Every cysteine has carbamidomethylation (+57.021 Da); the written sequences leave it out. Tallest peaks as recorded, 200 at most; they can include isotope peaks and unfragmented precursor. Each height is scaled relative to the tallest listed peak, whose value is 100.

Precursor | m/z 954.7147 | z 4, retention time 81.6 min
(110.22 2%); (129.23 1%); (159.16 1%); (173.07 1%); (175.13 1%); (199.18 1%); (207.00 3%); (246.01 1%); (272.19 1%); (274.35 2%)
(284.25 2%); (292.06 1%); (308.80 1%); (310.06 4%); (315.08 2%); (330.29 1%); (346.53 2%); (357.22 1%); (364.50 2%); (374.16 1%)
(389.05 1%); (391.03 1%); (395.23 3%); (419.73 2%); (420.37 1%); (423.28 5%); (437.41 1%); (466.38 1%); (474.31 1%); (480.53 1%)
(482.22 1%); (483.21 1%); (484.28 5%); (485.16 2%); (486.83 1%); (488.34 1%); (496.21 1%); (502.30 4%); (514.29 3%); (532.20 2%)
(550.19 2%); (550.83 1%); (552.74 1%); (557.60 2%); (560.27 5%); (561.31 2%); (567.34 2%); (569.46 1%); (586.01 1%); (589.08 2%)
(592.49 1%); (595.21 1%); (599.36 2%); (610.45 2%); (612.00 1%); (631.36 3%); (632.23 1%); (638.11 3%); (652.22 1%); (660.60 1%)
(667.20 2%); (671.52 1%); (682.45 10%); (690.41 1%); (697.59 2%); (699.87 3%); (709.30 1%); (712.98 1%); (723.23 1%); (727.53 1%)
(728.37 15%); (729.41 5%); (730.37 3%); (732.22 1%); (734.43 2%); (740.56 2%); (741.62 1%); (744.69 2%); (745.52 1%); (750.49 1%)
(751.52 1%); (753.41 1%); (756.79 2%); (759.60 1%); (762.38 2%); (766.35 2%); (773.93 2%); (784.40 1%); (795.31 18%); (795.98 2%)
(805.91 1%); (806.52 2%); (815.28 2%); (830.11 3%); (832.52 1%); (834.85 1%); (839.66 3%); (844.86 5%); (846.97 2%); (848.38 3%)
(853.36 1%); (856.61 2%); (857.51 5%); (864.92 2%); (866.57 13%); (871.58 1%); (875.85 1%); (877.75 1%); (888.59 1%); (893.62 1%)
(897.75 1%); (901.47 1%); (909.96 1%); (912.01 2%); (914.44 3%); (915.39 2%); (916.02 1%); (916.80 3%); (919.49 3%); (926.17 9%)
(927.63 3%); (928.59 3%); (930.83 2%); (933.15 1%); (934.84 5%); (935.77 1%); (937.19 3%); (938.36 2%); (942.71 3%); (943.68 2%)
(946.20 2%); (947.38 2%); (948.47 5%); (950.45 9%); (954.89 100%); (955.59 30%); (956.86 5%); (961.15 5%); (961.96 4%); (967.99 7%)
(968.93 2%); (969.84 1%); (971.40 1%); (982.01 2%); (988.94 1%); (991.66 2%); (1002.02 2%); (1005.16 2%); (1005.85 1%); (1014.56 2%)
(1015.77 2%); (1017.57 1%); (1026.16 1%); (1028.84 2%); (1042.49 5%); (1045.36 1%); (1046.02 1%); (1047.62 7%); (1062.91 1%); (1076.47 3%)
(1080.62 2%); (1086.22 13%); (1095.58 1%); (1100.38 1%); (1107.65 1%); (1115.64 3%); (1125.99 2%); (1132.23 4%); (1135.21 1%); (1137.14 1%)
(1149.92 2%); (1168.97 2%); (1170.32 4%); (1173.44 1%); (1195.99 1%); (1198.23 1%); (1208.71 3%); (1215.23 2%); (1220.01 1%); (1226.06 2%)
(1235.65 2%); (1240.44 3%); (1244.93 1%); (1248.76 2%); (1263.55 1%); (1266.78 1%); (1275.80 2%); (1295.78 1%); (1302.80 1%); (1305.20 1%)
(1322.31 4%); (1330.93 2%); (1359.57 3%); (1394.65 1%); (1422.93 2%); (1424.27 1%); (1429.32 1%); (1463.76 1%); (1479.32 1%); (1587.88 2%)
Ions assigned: y1 (175.13), y2 (274.35), y5 (690.41), y9 (1014.56), y17++ (926.17), y20++ (1047.62), y24++ (1244.93), b2 (173.07), b3 (310.06), b4 (423.28), b5 (560.27), b10++ (514.29), b12++ (599.36), b23++ (1135.21), b28+++ (934.84), b29+++ (967.99), parent-H2O++++ (950.45), imm(H) (110.22), imm(W) (159.16), b5 M+1 (561.31)
Matches:
#1 DGHLHPDAIAAVMAADHGDAFGVLGPHQ(+0.98)VAPGTWEVR, 40%

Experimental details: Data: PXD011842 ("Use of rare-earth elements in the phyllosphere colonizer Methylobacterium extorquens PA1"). Taxonomy: Methylorubrum extorquens PA1. Sample conditions: strain: PA1; material: bacterial cells. The peptides come from proteins digested with trypsin. Fragmentation by HCD; spectra measured on Orbitrap Fusion. Fragments were measured at unit resolution, so match them within 0.5 m/z.